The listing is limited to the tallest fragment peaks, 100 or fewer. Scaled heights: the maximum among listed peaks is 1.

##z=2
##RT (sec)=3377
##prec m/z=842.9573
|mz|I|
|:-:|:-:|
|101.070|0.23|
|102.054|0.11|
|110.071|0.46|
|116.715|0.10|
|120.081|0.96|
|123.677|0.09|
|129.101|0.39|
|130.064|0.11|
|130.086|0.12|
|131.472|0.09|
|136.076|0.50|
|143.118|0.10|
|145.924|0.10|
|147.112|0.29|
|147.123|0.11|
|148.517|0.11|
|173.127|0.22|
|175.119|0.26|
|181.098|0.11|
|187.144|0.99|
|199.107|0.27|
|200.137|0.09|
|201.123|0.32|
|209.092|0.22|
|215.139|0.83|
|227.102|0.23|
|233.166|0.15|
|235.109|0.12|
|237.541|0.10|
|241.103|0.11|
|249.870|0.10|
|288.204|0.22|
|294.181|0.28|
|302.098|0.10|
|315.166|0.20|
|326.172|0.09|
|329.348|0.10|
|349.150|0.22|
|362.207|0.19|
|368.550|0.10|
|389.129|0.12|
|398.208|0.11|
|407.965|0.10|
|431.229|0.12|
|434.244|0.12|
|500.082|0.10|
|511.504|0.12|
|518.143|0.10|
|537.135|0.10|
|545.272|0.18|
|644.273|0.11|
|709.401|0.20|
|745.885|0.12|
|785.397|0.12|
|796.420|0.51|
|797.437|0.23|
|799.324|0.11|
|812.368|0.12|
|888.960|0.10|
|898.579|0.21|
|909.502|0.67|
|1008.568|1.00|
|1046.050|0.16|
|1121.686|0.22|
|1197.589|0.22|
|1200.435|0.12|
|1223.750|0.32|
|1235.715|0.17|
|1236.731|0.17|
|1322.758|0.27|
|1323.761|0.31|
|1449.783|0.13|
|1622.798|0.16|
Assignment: TLFSNIVLSGGSTLFK isolated at M+1 - tentative; alternatively TLFSN[+0.9840]IVLSGGSTLFK - speculative
A deamidated peptide is hard to tell from a heavier isotope of the unmodified one.
Protein: Alpha-centractin (ACTR1A, P61163)
Position in protein: 293-308
Taxon: Homo sapiens
Neutral mass: 1683.900 Da (M+1 peak)
Assigned peaks (best match): y1 at 147.112 | y2 at 294.181 | y7 at 709.401 | y8 at 796.420 | y9 at 909.502 | y10 at 1008.568 | y12 at 1235.715 | y13 at 1322.758 | b2 at 215.139 | b3 at 362.207 | y1-18 at 129.101 | y1-17 at 130.086 | b4-18 at 431.229 | b5-18 at 545.272 | a2 at 187.144 | internal-LS-28 at 173.127 | internal-LS at 201.123 | internal-FS at 235.109 | internal-SNI at 315.166 | internal-FSN at 349.150 | immonium F at 120.081 | y13 13C at 1323.761

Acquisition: organism=Homo sapiens. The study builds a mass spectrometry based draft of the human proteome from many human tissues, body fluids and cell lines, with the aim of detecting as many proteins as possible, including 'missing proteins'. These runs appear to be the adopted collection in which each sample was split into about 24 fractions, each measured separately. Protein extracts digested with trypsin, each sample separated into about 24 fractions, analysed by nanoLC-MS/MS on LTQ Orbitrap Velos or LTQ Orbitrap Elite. Digestion protease: trypsin. Peptides were fragmented with HCD.